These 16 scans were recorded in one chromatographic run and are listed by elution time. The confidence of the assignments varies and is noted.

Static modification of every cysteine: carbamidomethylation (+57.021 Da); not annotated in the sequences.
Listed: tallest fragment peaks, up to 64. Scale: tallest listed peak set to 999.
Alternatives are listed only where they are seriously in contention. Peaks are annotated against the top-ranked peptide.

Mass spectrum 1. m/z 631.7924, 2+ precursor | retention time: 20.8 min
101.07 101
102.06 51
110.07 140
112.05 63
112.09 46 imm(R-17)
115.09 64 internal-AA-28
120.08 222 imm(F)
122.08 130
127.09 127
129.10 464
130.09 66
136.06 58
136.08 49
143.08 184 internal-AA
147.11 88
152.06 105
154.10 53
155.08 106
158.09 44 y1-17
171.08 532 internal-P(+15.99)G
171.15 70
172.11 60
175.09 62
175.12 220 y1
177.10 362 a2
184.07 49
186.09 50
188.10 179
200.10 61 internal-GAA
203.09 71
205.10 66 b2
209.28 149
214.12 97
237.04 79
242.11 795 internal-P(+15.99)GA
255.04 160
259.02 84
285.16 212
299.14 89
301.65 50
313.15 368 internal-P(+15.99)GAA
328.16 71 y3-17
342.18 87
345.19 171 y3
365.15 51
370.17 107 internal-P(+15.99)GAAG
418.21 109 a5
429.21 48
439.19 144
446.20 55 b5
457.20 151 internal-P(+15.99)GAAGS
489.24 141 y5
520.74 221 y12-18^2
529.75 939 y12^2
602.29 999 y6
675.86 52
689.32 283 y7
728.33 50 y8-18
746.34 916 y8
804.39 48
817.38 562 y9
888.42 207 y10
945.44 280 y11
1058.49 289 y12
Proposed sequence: GFP(+15.99)GAAGSP(+15.99)GSP(+15.99)GR - 75%

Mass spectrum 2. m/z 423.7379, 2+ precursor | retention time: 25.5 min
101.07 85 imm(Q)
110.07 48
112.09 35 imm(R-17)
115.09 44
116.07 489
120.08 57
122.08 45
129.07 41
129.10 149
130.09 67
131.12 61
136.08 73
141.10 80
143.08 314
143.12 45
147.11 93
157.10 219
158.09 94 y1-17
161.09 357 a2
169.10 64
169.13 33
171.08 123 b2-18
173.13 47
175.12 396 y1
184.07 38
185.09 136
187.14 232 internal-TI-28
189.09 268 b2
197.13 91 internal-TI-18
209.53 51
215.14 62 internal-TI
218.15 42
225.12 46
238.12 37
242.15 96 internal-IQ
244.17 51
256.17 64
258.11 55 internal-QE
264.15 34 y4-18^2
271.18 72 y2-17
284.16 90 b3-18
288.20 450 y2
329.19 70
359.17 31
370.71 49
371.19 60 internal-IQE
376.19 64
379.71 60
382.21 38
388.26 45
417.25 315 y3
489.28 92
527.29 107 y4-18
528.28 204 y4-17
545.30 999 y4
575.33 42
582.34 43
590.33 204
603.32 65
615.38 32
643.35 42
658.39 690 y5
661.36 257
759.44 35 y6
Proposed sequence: STIQELR - 99%
Formula: C35H63N11O13 | Bonds covered: 6 of 6 | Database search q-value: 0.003

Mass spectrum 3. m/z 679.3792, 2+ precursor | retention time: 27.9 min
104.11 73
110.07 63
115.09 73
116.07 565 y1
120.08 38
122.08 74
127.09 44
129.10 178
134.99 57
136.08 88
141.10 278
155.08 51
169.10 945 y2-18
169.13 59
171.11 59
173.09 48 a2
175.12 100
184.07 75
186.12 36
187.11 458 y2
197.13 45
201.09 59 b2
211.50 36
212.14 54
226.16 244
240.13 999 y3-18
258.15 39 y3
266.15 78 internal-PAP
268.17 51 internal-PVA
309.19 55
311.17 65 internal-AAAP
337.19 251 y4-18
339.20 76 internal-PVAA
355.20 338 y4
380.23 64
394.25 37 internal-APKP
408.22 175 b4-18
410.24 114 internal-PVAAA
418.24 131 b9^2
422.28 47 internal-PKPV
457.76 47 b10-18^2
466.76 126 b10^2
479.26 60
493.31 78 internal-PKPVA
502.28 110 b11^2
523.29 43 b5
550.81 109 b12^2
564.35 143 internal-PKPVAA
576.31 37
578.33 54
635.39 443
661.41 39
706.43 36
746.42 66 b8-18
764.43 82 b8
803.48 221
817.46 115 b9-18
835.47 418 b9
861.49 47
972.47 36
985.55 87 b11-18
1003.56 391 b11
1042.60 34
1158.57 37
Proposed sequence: EAPKPVAAAPAPAAP - 99%
Formula: C62H100N16O18 | Bonds covered: 9 of 14 | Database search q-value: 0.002 | Protein: H15 domain-containing protein (BOX15_Mlig032874g2, A0A267F665) | Position in protein: 161-175 | Termini: one end was not made by the enzyme

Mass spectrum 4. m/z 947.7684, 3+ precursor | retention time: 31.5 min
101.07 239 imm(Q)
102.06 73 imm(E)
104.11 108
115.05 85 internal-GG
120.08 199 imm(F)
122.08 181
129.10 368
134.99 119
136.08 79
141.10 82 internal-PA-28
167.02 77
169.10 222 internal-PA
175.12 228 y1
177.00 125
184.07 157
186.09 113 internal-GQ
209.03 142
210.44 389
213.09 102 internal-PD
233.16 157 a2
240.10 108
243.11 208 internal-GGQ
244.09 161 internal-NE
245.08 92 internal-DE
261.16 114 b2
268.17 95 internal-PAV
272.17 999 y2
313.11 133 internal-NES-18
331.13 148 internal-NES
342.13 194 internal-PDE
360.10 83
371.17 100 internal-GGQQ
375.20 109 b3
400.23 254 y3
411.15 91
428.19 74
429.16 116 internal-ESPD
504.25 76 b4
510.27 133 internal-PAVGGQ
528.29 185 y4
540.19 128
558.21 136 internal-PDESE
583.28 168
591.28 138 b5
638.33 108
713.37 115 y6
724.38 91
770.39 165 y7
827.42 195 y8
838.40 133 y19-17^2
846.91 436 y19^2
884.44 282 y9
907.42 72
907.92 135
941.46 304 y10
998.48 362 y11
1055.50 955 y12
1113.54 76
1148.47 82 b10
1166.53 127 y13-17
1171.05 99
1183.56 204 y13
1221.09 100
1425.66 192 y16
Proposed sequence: FLNESPDESEPAVGGQQGGGGGGGQQQPR at M+1 - 99%
Formula: C116H178N38O46 | Bonds covered: 18 of 28 | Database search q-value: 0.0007

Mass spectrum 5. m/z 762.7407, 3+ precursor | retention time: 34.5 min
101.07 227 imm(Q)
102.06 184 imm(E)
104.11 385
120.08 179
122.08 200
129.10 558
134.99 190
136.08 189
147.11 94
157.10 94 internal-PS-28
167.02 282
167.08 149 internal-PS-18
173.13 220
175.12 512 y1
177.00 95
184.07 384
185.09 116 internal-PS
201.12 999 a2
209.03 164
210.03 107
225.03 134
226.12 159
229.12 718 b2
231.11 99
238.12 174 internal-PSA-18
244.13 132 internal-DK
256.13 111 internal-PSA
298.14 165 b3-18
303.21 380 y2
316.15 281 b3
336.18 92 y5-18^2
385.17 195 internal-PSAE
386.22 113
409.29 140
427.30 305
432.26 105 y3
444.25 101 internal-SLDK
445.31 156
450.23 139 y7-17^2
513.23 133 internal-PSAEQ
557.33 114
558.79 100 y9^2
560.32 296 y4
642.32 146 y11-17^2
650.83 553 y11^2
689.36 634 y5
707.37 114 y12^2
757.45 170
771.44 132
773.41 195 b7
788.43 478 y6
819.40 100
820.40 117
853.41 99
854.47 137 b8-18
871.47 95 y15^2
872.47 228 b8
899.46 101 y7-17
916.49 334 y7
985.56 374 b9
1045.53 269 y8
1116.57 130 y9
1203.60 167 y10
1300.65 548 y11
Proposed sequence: VESLDKTVLPSAEQVEQEKR at M+1 - 99%
Formula: C97H165N27O36 | Bonds covered: 16 of 19 | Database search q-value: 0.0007 | Protein: Thymosin beta (BOX15_Mlig016979g1, A0A267DFY6) | Position in protein: 26-45

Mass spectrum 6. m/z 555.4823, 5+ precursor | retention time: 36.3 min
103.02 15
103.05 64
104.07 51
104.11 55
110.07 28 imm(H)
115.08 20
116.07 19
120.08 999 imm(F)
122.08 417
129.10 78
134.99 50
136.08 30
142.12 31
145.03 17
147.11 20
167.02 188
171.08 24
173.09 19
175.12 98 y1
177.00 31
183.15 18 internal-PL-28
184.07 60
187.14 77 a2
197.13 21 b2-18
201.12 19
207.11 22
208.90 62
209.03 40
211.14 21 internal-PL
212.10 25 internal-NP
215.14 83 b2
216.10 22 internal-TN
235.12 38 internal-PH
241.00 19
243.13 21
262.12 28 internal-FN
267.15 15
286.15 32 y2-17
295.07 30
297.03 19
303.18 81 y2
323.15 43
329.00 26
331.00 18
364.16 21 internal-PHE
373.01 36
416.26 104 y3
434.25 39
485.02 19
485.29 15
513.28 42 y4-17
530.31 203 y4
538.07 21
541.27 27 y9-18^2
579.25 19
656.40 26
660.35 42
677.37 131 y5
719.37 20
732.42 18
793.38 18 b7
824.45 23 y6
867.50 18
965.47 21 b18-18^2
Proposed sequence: ITTNPHEPLKDHSTTSTSFFNLQR at M+2 - 90%
Formula: C121H187N35O40 | Bonds covered: 8 of 23 | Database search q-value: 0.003

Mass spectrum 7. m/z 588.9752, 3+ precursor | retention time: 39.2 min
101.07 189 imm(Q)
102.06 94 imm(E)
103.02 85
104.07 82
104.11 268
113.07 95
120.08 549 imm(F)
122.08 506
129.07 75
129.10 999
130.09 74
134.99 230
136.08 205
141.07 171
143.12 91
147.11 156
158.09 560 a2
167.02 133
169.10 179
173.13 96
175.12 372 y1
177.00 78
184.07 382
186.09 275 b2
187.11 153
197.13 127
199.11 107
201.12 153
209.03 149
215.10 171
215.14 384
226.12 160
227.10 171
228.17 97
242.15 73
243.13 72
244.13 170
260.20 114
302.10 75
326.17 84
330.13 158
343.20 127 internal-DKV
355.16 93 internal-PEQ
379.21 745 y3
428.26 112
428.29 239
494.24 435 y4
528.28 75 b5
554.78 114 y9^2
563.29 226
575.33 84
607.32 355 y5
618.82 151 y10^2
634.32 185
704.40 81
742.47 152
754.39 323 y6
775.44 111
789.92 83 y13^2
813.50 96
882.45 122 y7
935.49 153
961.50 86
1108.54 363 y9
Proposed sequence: NADKVKPEQFIDGFR at M+1 - 99%
Formula: C79H122N22O24 | Bonds covered: 9 of 14 | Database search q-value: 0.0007

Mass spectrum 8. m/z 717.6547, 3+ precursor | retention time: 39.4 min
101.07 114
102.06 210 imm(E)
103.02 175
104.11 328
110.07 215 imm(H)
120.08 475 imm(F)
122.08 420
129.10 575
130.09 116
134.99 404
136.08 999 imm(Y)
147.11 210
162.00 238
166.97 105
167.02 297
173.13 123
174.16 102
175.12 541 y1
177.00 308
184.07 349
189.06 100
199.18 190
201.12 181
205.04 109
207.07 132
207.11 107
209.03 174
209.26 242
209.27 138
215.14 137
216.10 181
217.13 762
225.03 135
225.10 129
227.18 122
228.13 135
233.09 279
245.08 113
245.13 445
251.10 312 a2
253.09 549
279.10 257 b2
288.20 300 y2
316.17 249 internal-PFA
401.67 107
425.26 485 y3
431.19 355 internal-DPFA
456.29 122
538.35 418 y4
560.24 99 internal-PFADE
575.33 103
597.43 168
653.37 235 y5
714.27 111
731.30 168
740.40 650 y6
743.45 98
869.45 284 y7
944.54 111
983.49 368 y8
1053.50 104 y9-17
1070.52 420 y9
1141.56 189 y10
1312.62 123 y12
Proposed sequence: YDPFADEGNASNESDIHIR at M+1 - 99%
Formula: C91H132N26O35 | Bonds covered: 12 of 18 | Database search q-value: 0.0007 | Protein: SUI1 domain-containing protein (BOX15_Mlig023505g1, A0A267GTC3) | Position in protein: 9-27

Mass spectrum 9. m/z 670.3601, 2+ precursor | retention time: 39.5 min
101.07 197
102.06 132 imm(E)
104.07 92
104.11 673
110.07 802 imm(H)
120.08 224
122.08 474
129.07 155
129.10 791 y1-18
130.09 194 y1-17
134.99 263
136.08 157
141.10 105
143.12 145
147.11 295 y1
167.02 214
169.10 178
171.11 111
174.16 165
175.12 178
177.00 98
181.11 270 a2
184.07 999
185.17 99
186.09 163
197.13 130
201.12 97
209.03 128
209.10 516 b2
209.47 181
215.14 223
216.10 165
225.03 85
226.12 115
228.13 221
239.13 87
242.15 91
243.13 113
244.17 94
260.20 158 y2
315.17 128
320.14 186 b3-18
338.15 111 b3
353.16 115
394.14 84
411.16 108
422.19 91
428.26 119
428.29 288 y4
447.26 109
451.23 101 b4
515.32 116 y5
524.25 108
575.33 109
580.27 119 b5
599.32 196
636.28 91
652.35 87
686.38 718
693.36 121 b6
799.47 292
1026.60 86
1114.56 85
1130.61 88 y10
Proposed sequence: HAELELMSPALK at M+1 - 99%
Formula: C59H99N15O18S | Bonds covered: 9 of 11 | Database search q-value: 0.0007

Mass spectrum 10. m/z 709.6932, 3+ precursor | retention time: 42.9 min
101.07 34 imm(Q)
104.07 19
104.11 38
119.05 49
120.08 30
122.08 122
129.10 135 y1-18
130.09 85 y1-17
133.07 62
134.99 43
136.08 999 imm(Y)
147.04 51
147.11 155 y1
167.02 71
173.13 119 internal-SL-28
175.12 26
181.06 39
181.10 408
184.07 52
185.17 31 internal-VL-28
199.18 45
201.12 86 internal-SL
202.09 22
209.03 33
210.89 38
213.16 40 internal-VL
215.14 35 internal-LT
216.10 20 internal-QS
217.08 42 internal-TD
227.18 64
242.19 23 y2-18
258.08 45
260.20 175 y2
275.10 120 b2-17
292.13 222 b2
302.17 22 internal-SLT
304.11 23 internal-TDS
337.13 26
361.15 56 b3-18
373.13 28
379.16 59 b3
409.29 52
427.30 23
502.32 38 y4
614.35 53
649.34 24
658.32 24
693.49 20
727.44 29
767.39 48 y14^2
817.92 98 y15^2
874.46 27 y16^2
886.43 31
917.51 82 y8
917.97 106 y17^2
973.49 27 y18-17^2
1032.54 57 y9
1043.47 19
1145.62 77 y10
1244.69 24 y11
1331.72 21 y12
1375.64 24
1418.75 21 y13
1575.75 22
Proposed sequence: YQSLTDSSVLDSGRDLEIK at M+1 - 99%
Formula: C90H148N24O35 | Bonds covered: 13 of 18 | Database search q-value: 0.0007

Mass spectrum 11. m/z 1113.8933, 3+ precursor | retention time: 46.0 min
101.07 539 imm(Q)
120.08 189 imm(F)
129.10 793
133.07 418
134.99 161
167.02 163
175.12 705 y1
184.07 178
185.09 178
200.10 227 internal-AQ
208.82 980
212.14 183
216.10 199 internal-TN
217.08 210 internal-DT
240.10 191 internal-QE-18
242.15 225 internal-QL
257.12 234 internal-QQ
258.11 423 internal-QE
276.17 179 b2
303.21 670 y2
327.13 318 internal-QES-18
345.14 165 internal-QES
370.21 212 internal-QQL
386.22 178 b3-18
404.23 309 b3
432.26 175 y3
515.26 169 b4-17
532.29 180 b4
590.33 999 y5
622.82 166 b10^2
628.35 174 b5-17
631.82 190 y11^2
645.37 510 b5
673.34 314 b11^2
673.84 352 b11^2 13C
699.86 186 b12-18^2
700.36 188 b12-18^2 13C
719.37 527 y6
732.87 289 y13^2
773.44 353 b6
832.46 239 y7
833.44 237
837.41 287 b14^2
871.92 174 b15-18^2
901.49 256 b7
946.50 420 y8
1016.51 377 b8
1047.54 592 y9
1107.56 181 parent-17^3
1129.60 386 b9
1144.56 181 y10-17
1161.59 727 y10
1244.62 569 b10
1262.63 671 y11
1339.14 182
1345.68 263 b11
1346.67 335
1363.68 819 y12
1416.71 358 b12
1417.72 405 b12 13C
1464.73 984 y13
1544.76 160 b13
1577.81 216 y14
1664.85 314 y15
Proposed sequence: KFQQLQQDLDTAQESLTTTNTNLEGTEKR at M+2 - 99%
Formula: C139H229N41O54 | Bonds covered: 26 of 28 | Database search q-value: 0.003

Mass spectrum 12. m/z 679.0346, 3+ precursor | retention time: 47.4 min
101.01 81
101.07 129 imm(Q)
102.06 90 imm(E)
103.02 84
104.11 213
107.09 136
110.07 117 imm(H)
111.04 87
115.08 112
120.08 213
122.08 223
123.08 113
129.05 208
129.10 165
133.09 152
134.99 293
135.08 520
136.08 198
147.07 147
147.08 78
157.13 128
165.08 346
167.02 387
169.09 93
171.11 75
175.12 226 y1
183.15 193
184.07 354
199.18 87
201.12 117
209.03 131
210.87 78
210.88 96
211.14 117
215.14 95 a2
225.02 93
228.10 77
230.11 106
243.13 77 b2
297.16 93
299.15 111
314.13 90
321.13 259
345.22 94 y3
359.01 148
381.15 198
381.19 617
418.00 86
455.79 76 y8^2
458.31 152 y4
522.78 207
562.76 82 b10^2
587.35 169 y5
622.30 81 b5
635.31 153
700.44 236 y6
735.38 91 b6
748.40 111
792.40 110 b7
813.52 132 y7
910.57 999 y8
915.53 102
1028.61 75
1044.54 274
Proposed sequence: IEHQNLGM(+15.99)NAPLLEIGLR at M+1 - 99%
Formula: C88H148N26O27S | Bonds covered: 11 of 17 | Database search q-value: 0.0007

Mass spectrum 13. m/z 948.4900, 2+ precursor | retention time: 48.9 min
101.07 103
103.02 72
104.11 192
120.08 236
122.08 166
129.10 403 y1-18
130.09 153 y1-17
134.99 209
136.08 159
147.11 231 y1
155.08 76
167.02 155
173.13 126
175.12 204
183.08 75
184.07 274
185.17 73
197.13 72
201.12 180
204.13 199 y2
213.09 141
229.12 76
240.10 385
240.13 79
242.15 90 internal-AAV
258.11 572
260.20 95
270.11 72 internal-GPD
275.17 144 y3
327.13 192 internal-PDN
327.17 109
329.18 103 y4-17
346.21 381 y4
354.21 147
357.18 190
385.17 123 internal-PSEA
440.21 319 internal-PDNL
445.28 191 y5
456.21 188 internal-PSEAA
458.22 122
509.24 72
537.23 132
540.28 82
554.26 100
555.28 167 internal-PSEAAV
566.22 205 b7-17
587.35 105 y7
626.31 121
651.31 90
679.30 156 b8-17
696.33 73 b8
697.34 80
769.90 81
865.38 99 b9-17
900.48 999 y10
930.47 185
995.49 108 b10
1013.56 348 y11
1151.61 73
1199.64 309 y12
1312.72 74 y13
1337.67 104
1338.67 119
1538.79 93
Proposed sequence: AAGGPDNLWLPSEAAVAAGK at M+1 - 99%
Formula: C84H131N23O27 | Bonds covered: 10 of 19 | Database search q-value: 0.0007

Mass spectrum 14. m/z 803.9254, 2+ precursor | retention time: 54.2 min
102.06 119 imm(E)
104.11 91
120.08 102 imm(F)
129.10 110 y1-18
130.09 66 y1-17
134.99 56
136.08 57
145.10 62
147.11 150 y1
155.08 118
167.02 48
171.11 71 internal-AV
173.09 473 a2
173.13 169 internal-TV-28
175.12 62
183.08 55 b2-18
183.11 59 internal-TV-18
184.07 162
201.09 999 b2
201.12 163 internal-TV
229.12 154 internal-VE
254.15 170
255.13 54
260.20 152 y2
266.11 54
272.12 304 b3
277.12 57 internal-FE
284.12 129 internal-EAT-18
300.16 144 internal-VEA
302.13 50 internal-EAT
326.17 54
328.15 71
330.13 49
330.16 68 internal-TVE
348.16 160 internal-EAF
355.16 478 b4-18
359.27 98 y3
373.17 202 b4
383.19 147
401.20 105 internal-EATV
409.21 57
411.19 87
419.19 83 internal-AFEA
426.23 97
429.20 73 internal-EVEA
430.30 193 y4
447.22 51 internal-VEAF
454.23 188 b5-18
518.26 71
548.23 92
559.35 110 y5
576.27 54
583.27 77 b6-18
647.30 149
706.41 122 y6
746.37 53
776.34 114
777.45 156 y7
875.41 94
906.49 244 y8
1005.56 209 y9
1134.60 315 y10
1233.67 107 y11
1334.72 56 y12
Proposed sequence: AEATVEVEAFEAVIK at M+1 - 99%
Formula: C72H116N16O25 | Bonds covered: 13 of 14 | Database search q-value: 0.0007

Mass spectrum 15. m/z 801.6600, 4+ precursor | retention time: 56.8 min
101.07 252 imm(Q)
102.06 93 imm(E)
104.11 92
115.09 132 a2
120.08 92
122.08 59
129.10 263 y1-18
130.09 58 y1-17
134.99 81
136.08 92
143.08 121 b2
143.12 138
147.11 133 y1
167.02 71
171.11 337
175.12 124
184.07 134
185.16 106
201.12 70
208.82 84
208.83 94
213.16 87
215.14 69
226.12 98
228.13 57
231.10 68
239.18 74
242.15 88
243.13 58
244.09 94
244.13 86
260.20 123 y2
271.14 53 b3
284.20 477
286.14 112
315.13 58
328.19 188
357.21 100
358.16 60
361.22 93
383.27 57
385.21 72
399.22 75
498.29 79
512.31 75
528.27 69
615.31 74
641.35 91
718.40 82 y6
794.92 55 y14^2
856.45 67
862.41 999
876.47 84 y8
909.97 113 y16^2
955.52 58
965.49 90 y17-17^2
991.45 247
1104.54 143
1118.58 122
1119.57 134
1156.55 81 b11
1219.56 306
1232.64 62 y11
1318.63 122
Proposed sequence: AAQDAVDKIDEVQTEIDKLNESASEEILK at M+2 - 90%
Formula: C135H225N35O54 | Bonds covered: 10 of 28 | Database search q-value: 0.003 | Protein: Uncharacterized protein (BOX15_Mlig010269g1, A0A267GGF7) | Position in protein: 25-53

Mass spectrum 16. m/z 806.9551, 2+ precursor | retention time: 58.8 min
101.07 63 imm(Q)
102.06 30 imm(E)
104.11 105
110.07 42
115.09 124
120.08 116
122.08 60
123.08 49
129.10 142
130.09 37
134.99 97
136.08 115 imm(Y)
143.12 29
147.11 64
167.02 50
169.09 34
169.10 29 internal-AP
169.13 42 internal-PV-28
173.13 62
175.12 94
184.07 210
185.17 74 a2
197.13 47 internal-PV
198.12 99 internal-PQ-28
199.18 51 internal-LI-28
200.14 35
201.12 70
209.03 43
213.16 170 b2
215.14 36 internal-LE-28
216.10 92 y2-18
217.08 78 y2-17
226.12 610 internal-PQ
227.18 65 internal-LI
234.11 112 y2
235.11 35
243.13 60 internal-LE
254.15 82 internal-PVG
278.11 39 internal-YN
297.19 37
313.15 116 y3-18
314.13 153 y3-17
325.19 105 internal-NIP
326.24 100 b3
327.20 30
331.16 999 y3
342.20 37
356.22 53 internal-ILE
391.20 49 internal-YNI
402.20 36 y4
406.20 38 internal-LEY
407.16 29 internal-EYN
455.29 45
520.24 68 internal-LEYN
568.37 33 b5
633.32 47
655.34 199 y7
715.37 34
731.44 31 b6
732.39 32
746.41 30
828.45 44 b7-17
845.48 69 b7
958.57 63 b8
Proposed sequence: VLILEYNIPVGAPQS - 99%
Formula: C75H121N17O22 | Bonds covered: 9 of 14 | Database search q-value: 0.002 | Protein: Uncharacterized protein (BOX15_Mlig031165g1, A0A267DNS2) | Position in protein: 98-112 | Termini: one end was not made by the enzyme

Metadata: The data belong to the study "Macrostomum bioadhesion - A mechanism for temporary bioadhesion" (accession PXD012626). Source species: Macrostomum lignano. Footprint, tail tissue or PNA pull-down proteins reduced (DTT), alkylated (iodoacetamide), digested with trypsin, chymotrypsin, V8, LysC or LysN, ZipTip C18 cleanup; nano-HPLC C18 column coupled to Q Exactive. Sample details: strain: DV1. The proteins were cleaved with trypsin. Acquired on Q Exactive with HCD.